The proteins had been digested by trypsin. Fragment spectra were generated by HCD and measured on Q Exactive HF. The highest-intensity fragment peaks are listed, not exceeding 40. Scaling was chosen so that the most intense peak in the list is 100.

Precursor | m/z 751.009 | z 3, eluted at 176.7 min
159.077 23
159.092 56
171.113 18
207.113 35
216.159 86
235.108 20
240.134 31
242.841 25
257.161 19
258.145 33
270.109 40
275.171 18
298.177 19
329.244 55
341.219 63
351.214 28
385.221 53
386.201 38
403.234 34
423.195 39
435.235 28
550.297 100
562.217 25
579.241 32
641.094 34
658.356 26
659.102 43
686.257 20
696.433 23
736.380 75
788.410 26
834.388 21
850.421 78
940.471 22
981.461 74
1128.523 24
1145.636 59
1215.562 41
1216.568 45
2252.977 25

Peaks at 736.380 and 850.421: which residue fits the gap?
The step is 114.041; asparagine (N) has residue mass 114.043 and matches it.

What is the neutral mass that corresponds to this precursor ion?
2250.005 Da = 3 × (m/z − 1.00728).

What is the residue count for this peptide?
Residue count: 19.

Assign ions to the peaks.
m/z 275.171: y2 +QK
m/z 403.234: y3 +Q
m/z 550.297: y4 +F
m/z 736.380: y5 +W
m/z 850.421: y6 +N
m/z 981.461: y7 +M
m/z 1128.523: y8 +F
m/z 1215.562: y9 +S
m/z 159.077: b2 +AS
m/z 257.161: y2-H2O
m/z 258.145: y2-NH3
m/z 385.221: y3-H2O
m/z 386.201: y3-NH3
m/z 270.109: b3-H2O
m/z 686.257: b7-NH3
m/z 171.113: internal GI
m/z 207.113: internal SF-CO
m/z 235.108: internal SF
m/z 579.241: internal FMNW
m/z 159.092: imm. W
m/z 1216.568: y9 13C

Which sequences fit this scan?
ASESVDNYGISFMNWFQQK
Confidence: 99%

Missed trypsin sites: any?
There are none.